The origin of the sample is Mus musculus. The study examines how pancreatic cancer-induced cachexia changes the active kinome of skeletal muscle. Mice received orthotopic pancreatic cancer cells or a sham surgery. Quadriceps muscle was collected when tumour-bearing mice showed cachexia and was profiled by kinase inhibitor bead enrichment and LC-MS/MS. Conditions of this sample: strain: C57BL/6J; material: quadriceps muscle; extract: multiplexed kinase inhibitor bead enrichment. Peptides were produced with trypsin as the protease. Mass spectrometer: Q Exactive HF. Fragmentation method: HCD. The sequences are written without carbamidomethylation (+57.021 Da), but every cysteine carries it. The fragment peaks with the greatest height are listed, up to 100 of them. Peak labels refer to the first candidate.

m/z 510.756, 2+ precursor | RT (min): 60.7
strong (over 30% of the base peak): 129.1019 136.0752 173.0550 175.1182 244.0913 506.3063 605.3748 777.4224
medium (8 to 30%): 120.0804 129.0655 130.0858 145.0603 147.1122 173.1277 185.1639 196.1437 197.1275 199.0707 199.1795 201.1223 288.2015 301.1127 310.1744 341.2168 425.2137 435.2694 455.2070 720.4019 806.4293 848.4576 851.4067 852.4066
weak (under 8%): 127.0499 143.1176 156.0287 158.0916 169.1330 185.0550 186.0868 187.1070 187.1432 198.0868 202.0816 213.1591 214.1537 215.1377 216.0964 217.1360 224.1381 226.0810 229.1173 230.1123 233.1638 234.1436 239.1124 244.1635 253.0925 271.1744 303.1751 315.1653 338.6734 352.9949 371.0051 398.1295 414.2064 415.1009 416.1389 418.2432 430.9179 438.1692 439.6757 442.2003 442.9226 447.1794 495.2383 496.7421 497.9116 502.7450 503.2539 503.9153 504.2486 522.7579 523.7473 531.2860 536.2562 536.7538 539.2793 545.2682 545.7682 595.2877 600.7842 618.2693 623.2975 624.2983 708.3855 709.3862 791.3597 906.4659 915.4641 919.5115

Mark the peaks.
y1 +R (175.1182), y2 +L (288.2015), y3 +F (435.2694), y5 +AV (605.3748), y6 +D (720.4019), y7 +Q (848.4576), b2 +DG (173.0550), b3 +Q (301.1127), b4 +D (416.1389), y1-NH3 (158.0916), y2-NH3 (271.1744), y3-NH3 (418.2432), b4-H2O (398.1295), a2 (145.0603), imm(F) (120.0804)

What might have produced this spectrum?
{"DGQDAVFLR": "95%"}

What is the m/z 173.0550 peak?
The identity of the m/z 173.0550 peak is b2: the first 2 residues (DG), charge 1+.

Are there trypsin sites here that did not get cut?
None present.

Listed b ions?
b2, b3 and b4.